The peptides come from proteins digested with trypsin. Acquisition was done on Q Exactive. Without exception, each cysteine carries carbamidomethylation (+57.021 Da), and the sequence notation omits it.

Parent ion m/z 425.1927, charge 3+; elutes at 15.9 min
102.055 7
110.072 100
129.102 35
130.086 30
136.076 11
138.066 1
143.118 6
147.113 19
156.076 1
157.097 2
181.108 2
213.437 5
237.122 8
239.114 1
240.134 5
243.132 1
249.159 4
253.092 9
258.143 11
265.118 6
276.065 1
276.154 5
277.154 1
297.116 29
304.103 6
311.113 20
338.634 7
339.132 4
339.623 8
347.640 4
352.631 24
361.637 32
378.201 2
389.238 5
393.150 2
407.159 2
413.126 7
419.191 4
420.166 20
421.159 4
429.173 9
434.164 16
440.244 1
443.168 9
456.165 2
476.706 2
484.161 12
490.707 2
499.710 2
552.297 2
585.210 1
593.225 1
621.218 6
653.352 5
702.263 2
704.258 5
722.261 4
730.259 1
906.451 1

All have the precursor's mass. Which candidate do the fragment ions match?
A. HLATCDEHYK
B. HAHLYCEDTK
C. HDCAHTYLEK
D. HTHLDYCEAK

Pick C, HDCAHTYLEK.

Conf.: 0.99
Explained peaks:
m/z 110.072: imm(H)
m/z 129.102: y1-H2O
m/z 361.637: b6++
m/z 130.086: y1-NH3
m/z 352.631: b6-H2O++
m/z 311.113: b5++
m/z 147.113: y1
m/z 434.164: b7-H2O++
m/z 484.161: b4
m/z 136.076: imm(Y)
m/z 258.143: y2-H2O
m/z 443.168: b7++
m/z 253.092: b2
m/z 237.122: int(TY-CO)
m/z 102.055: imm(E)
m/z 413.126: b3
m/z 265.118: int(TY)
m/z 621.218: b5
m/z 276.154: y2
m/z 389.238: y3
m/z 653.352: y5
m/z 704.258: b6-H2O
m/z 249.159: int(YL-CO)
m/z 722.261: b6
m/z 419.191: p-H2O+++
m/z 552.297: y4
m/z 378.201: int(TYL)
m/z 456.165: a4
m/z 499.710: b8++
m/z 490.707: b8-H2O++
m/z 277.154: int(YL)
m/z 593.225: a5
m/z 276.065: int(DC)
m/z 243.132: int(LE)
m/z 239.114: int(HT)